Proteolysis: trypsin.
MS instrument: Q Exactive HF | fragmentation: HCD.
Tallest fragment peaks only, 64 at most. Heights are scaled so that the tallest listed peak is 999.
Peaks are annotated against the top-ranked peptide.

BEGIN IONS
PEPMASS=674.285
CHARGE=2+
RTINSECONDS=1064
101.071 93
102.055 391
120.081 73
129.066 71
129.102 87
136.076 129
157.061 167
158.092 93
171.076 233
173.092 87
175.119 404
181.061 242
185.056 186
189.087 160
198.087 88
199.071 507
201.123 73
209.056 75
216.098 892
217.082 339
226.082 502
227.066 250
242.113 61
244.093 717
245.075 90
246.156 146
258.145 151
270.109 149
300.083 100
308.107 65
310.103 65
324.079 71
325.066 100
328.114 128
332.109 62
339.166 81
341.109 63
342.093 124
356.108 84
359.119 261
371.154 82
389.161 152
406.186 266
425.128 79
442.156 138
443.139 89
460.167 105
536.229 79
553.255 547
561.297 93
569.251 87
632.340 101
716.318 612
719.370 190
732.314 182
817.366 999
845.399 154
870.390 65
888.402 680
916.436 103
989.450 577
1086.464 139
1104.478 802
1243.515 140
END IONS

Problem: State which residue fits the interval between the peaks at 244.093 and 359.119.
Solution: Peak-to-peak difference 115.026; matches aspartate (D), residue mass 115.027.

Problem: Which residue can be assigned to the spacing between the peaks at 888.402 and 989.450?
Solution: With a residue mass of 101.048, threonine (T) matches the gap of 101.048.

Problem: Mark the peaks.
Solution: 175.12: y1 +R, 246.16: y2 +A, 406.19: y3 +C[Carbamidomethyl], 553.26: y4 +F, 716.32: y5 +Y, 817.37: y6 +T, 888.40: y7 +A, 989.45: y8 +T, 1104.48: y9 +D, 244.09: b2 +NE, 359.12: b3 +D, 460.17: b4 +T, 158.09: y1-NH3, 389.16: y3-NH3, 536.23: y4-NH3, 870.39: y7-H2O, 1086.46: y9-H2O, 226.08: b2-H2O, 227.07: b2-NH3, 341.11: b3-H2O, 342.09: b3-NH3, 442.16: b4-H2O, 443.14: b4-NH3, 216.10: a2, 173.09: int(TA), 189.09: int(DT-CO), 199.07: int(DT-H2O), 217.08: int(DT), 245.08: int(ED), 308.11: int(FC[Carbamidomethyl]), 102.06: immonium E, 120.08: immonium F, 136.08: immonium Y

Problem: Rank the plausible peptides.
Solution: NEDTATYFC[Carbamidomethyl]AR (99%)